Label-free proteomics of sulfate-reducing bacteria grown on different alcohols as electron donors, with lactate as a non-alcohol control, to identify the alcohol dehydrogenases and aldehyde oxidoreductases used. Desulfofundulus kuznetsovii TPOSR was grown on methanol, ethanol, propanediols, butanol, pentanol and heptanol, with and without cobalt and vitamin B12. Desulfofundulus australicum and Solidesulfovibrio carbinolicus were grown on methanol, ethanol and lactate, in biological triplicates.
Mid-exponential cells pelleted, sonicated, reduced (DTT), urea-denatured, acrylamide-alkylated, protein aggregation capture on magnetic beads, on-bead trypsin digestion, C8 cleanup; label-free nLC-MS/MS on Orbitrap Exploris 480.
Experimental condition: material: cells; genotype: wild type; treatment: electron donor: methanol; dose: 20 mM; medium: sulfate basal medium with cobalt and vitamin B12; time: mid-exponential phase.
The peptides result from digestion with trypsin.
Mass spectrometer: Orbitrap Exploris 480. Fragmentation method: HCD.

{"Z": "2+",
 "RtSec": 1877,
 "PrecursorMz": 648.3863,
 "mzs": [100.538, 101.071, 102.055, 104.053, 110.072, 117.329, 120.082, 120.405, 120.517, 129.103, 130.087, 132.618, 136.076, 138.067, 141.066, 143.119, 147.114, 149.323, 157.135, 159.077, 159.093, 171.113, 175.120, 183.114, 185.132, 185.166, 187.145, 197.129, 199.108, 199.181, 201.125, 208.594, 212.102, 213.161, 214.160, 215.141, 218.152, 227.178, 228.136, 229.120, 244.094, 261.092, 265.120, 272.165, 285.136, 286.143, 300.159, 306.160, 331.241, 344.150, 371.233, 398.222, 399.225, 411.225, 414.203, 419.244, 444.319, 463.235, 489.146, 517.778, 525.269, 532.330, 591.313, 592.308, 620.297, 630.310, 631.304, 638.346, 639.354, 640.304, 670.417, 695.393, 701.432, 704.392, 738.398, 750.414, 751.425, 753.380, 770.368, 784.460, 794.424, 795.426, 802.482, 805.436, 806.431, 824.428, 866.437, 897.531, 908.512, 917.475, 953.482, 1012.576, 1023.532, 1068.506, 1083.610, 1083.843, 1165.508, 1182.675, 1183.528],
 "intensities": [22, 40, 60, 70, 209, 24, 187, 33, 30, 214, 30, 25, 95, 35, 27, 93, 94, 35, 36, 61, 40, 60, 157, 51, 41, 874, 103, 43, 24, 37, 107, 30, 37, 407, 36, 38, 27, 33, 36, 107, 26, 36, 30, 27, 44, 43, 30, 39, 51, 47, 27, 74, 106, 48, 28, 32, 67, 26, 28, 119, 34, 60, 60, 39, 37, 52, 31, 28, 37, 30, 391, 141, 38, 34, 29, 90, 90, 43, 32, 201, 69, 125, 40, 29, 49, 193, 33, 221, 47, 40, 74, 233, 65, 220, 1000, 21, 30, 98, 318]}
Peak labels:
ion	m/z
y1	147.114
y3	331.241
y4	444.319
y6	670.417
y7	784.460
y9	1012.576
y10	1083.610
y11	1182.675
b2	213.161
b4	399.225
y1-H2O	129.103
y1-NH3	130.087
a2	185.166
a4	371.233
internal-VA-CO	143.119
internal-VA	171.113
internal-DL-CO	201.125
internal-NP	212.102
internal-LN	228.136
internal-DL	229.120
internal-VAD	286.143
internal-ADL	300.159
internal-PELA	411.225
internal-ADLN	414.203
E immonium	102.055
Top hit: IVADLNPELALK (firm)
Modifications: none | Theoretical neutral mass: 1294.7497 Da | Matched intensity: 49% | Backbone bonds with an ion: 9 of 11 | From protein: Chemotaxis protein CheV (C3Y92_12830, A0A4V0YQZ9) | Residues: 157-168 | Order taken from the database: P7-E8, A10-L11